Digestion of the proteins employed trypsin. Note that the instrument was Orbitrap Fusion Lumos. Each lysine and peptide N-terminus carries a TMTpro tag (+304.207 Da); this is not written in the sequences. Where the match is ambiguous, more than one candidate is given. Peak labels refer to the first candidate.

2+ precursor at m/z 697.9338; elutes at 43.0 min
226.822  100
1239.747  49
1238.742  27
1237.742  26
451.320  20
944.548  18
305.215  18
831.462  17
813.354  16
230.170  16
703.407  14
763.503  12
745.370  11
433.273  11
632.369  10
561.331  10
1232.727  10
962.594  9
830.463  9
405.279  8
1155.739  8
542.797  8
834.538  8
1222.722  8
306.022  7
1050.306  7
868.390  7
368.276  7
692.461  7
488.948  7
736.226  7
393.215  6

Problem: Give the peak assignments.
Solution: y1 451.32, y3 692.46, y4 763.50, y5 834.54, y6 962.59, b1 433.27, b2 561.33, b3 632.37, b4 703.41, b5 831.46, b6 944.55, a1 405.28, whole tag 305.22

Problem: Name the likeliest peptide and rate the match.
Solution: QQAAQLK
Confidence: 0.99

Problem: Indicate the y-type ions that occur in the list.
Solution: y1, y3, y4, y5 and y6.

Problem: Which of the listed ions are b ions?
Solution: b1, b2, b3, b4, b5 and b6.

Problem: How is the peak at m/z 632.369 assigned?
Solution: The signal at m/z 632.369 corresponds to b3, namely the first 3 residues (QQA), charge 1+.